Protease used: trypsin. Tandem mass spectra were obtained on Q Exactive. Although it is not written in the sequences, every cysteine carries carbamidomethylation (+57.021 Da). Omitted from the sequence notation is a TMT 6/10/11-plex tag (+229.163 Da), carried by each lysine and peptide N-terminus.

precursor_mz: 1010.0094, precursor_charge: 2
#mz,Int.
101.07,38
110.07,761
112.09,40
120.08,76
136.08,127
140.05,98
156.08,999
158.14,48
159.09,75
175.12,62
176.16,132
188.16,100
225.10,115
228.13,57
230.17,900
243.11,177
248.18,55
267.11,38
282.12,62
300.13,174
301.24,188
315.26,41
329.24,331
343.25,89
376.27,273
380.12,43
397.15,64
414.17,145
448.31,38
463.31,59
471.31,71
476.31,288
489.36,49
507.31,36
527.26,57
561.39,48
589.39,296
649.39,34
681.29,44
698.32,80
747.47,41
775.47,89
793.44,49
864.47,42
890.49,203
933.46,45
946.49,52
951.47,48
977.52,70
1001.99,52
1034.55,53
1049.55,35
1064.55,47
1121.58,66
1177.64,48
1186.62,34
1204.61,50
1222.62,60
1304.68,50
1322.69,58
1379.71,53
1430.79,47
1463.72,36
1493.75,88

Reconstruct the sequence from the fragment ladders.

From precursor m/z 1010.0094 and charge 2+, the neutral mass comes to 2018.004 Da.

Take water plus a proton (19.018) as the start and read the y series from the C-terminus:
y1 156.08: +137.06 = H
y2 243.11: +87.03 = S
y3 300.13: +57.02 = G
y4 414.17: +114.04 = N
y5 527.26: +113.09 = L/I
y7 698.32: +171.06 = possibly G + N
Step from the final y ion to the whole peptide (MH+): 1320.69 = a gap of unknown composition

b series | from N-terminus | start H+ (1.007):
b1 329.24: +328.23 = V with the terminal +229.16
b2 476.31: +147.07 = F
b3 589.39: +113.08 = L/I
b4 775.47: +186.08 = W
b5 890.49: +115.02 = D
b6 977.52: +87.03 = S
b7 1034.55: +57.03 = G
b8 1121.58: +87.03 = S
b9 1222.62: +101.04 = T

Joining the ladders at b 1222.62 and y 698.32: 99.08 = V

These singly charged ions give only part of the sequence: VFLWDSGSTV[171.06]LNGSH. L stands for leucine or isoleucine, which have the same mass.

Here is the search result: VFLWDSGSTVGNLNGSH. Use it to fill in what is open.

171.06: GN, 171.064 by calculation
Its calculated mass is 2018.006 Da, and the precursor gives 2018.004.

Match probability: 99%
Fragment assignments:
mz,ion
110.07,immonium H
120.08,immonium F
156.08,y1
159.09,immonium W
225.10,y2-H2O
228.13,int NL
230.17,intact tag
243.11,y2
282.12,y3-H2O
300.13,y3
301.24,a1
329.24,b1
397.15,y4-NH3
414.17,y4
448.31,a2
476.31,b2
527.26,y5
561.39,a3
589.39,b3
681.29,y7-NH3
698.32,y7
747.47,a4
775.47,b4
890.49,b5
977.52,b6
1034.55,b7
1121.58,b8
1204.61,b9-H2O
1222.62,b9